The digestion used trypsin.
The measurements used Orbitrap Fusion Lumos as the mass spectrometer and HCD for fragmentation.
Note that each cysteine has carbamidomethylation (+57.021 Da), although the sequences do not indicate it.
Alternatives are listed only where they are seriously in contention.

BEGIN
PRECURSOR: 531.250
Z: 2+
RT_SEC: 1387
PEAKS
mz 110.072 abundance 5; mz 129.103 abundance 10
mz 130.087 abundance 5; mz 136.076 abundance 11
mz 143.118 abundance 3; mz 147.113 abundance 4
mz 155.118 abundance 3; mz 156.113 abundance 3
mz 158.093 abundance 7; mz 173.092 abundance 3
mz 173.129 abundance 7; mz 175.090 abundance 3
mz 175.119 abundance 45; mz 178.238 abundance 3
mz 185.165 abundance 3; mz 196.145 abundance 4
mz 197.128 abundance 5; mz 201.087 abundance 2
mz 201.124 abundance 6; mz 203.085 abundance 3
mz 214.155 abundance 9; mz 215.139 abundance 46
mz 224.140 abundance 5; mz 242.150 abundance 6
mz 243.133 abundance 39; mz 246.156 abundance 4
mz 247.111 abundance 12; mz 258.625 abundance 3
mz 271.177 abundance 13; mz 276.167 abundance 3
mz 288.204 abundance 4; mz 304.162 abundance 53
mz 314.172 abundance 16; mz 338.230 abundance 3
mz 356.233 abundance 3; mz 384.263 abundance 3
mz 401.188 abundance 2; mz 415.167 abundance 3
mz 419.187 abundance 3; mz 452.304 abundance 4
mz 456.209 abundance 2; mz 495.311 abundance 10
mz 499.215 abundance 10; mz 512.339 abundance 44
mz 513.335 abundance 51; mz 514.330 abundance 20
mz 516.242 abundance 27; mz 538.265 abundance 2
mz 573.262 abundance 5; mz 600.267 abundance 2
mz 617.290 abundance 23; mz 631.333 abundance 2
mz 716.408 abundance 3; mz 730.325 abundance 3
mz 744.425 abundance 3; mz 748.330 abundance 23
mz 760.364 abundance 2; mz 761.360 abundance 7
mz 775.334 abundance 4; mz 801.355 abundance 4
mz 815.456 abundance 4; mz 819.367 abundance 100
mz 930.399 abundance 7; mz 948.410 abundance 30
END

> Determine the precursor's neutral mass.
With 1.00728 as the proton mass, (m/z − 1.00728) × 2 = 1060.485 Da.

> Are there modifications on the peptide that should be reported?
No modifications to list.

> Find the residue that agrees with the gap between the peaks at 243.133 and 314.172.
The gap amounts to 71.039; the matching residue is alanine (A) at residue mass 71.037.

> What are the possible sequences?
IEAMTPDER
Confidence: confident

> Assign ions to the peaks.
158.09 = y1-NH3, 173.09 = int EA-CO, 175.09 = int AM-CO, 175.12 = y1, 201.09 = int EA, 203.09 = int AM, 215.14 = a2, 243.13 = b2, 258.63 = y4^2, 304.16 = y2, 314.17 = b3, 401.19 = int AMTP, 419.19 = y3, 499.22 = y4-NH3, 516.24 = y4, 600.27 = y5-NH3, 617.29 = y5, 730.33 = y6-H2O, 748.33 = y6, 801.36 = y7-H2O, 819.37 = y7, 930.40 = y8-H2O, 948.41 = y8

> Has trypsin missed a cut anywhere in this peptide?
Zero.